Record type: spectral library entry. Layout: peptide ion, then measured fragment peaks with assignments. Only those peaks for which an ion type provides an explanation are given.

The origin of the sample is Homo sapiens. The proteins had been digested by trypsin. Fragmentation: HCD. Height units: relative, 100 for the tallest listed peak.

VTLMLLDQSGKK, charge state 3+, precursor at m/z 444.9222
1019.550=47 y9;
888.509=89 y8;
775.426=100 y7;
662.341=74 y6;
617.342=11 y11^2;
566.821=17 y10^2;
547.316=22 y5;
530.294=11 y5-17;
510.279=35 y9^2;
459.263=9 internal TLML;
419.259=29 y4;
388.217=7 y7^2;
358.214=17 internal LML;
346.177=18 internal TLM;
332.227=4 y3;
314.204=4 b3;
296.195=19 b3-18;
275.206=4 y2;
201.122=46 b2;
183.111=16 b2-18;
173.128=76 a2;
147.112=16 y1;
130.086=8 y1-17;
129.102=27 y1-18;
104.053=21 imm. M;
101.071=11 imm. Q
How sure: 0.99

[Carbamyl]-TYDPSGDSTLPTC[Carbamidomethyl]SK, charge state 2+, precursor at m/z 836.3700
1249.573=29 y12;
1152.521=10 y11;
1065.494=13 y10;
1008.473=9 y9;
893.440=12 y8;
705.368=6 y6;
592.278=100 y5;
574.265=5 y5-18;
495.224=3 y4;
444.175=3 internal PSGDS;
423.152=4 b3;
394.177=11 y3;
357.141=30 internal DPSG;
290.113=10 b2-18;
279.098=13 internal YD;
234.145=6 y2;
213.087=2 internal DP;
199.108=3 internal PT;
185.093=11 internal PS;
157.098=4 internal PS-28;
147.113=6 y1;
145.061=23 b1;
136.076=31 imm. Y;
130.086=3 y1-17;
129.103=5 y1-18
How sure: 0.90

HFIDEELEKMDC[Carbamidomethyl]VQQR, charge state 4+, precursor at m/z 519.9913
1013.456=9 b8;
936.402=14 y7;
884.415=5 b7;
805.362=10 y6;
774.326=4 b12^2;
771.326=23 b6;
743.334=4 a6;
694.311=7 b11^2;
690.335=9 y5;
653.817=8 y10^2;
642.282=22 b5;
597.270=9 y9^2;
588.264=7 y9-18^2;
535.199=3 internal KMDC[Carbamidomethyl];
532.748=13 y8^2;
530.302=11 y4;
524.239=4 y8-17^2;
513.241=21 b4;
431.234=58 y3;
414.207=12 y3-17;
413.223=6 y3-18;
398.219=9 b3;
380.206=9 b3-18;
303.176=17 y2;
285.133=23 b2;
257.140=9 a2;
175.118=12 y1;
133.042=7 imm. C(cam);
120.080=100 imm. F;
110.071=14 imm. H;
102.055=26 imm. E
How sure: 0.99